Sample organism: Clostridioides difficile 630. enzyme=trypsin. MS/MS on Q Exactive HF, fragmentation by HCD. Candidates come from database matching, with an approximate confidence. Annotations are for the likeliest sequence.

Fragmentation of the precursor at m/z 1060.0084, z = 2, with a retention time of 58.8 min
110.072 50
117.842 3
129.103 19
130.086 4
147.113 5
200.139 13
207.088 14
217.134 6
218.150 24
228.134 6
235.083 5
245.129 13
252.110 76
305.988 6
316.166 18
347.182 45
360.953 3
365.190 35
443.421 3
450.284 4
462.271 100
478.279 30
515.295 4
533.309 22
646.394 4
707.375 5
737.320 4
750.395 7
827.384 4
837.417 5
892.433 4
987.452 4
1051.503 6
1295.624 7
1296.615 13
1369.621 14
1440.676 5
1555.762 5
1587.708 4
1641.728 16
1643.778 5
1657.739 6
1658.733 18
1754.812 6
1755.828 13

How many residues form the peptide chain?
It contains 19 residues.

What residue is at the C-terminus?
K, that is, lysine.

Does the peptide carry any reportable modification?
Yes, the peptide bears carbamidomethylation on C9 and carbamidomethylation on C13.

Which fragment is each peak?
147.113 → y1
218.150 → y2
462.271 → y4
533.309 → y5
646.394 → y6
1369.621 → y12
1440.676 → y13
1641.728 → y15
252.110 → b2
365.190 → b3
478.279 → b4
750.395 → b7
837.417 → b8
737.320 → b13(2+)
1657.739 → b15
1754.812 → b16
129.103 → y1-H2O
130.086 → y1-NH3
200.139 → y2-H2O
235.083 → b2-NH3
347.182 → b3-H2O
450.284 → a4
1051.503 → parent-NH3(2+)
217.134 → int. PF-CO
228.134 → int. NI
245.129 → int. PF
316.166 → int. APF
110.072 → H immonium

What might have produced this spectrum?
{"HNIISNASC(cam)TTNC(cam)LAPFAK": 0.99}